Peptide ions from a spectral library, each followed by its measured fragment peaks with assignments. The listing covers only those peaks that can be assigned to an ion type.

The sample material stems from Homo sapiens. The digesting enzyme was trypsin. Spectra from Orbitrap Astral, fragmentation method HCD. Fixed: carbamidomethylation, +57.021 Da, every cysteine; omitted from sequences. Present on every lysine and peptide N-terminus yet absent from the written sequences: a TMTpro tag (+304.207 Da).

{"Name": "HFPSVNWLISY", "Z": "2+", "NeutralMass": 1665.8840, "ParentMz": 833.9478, "mz": [493.770,589.341,159.091,442.273,586.812,427.744,986.538,436.749,561.346,398.202,120.080,272.175,301.129,414.278,872.492,773.422,300.169,273.134,269.113,578.296,110.071,584.282,305.213], "relInt": [1.000,0.651,0.393,0.360,0.236,0.214,0.203,0.161,0.131,0.112,0.104,0.081,0.076,0.075,0.064,0.058,0.056,0.056,0.054,0.053,0.045,0.044,0.041], "ion": ["b6++","b2","immonium W","b1","b7++","b5-H2O++","b6","b5++","a2","int. PSVN","immonium F","int. WL-CO","int. NW","a1","b5","b4","int. WL","int. NW-CO","y2","b7-NH3++","immonium H","int. PSVNW","cleaved tag"]}
Confidence: firm, 99%